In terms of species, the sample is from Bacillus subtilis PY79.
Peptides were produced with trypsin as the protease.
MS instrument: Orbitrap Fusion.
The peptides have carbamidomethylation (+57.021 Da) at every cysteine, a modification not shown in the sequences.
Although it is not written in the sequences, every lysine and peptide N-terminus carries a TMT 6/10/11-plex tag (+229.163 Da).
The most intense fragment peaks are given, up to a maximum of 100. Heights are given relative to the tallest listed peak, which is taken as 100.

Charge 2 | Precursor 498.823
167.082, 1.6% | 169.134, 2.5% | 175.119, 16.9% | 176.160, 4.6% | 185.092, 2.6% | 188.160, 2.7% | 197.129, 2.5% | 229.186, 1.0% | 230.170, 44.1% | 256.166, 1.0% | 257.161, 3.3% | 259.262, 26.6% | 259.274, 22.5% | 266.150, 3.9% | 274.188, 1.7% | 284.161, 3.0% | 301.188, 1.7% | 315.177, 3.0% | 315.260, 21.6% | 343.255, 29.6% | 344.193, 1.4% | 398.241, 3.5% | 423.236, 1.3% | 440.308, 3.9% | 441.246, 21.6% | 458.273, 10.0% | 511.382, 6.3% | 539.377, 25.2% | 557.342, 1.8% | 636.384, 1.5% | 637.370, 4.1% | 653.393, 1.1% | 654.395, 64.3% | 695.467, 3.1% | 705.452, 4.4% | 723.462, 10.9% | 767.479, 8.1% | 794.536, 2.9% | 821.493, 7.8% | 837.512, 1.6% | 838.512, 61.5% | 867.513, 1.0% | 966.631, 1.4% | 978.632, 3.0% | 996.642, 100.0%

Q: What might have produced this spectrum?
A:
- LPVPSVR, 99%

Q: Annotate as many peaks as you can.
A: 167.082 = int PS-18 | 169.134 = int PV-28 | 175.119 = y1 | 185.092 = int PS | 197.129 = int PV | 230.170 = whole tag | 257.161 = y2-17 | 266.150 = int VPS-18 | 274.188 = y2 | 284.161 = int VPS | 315.260 = a1 | 343.255 = b1 | 344.193 = y3-17 | 440.308 = b2 | 441.246 = y4-17 | 458.273 = y4 | 511.382 = a3 | 539.377 = b3 | 557.342 = y5 | 636.384 = y6-18 | 637.370 = y6-17 | 654.395 = y6 | 695.467 = a5 | 705.452 = b5-18 | 723.462 = b5 | 996.642 = precursor

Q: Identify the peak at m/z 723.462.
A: The signal at m/z 723.462 corresponds to b5, namely the first 5 residues (LPVPS), charge 1+.